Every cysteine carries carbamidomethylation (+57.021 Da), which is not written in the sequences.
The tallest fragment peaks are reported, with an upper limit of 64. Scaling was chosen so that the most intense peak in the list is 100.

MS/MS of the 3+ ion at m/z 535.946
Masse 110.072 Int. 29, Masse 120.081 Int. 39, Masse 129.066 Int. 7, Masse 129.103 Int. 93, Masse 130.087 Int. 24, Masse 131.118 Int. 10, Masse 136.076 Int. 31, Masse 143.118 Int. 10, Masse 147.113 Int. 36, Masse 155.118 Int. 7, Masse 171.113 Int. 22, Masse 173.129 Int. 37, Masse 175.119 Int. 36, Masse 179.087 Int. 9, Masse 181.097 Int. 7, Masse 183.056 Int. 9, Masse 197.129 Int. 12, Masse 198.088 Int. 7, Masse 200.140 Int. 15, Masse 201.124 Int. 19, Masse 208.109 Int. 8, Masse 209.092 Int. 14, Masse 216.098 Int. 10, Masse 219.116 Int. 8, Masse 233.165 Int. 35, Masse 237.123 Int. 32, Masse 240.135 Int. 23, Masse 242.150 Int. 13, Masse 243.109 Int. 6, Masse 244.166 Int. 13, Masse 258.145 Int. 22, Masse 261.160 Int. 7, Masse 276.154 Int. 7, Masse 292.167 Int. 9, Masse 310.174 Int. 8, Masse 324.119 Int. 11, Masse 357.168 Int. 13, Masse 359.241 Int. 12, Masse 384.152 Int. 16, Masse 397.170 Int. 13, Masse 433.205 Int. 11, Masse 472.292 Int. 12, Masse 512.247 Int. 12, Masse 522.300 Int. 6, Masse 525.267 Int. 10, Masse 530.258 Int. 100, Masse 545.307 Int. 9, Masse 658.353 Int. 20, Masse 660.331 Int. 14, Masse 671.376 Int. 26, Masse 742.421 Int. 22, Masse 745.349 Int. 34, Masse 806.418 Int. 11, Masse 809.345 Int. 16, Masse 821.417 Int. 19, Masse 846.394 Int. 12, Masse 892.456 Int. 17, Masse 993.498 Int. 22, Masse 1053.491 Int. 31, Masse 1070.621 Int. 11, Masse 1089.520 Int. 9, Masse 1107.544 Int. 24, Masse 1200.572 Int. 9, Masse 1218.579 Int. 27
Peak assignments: y6+ (530.26), y1-H2O+ (129.10), y1+ (147.11), Imm-Y (136.08), y12-NH3+ (1218.58), y1-NH3+ (130.09), y11+ (1107.54), b3-H2O+ (240.14), b2+ (171.11), y10+ (993.50), b3+ (258.15), y7+ (658.35), y8+ (821.42), y9+ (892.46), PGGGD internal (384.15), y6-H2O+ (512.25), y5+ (433.21), a2+ (143.12)
Peptide: IGSLQNTAYKPGGGDK
Certainty: very strong, 99%
Lower-ranked matches: none in contention
Mods: none; Elemental formula: C69H112N20O24; Explained intensity: 43%; Neutral mass: 1604.816 Da

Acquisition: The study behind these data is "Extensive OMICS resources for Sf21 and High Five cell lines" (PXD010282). The study's record names Spodoptera frugiperda and Trichoplusia ni. The sample: strain: Sf21; material: cells; extract: tryptic peptides, high pH reversed-phase prefractionated; method: MaxQuant Andromeda peak list, HCD FTMS. The proteins were cleaved with trypsin. Where isotope peaks gave a fragment's charge, it was converted to its singly charged m/z.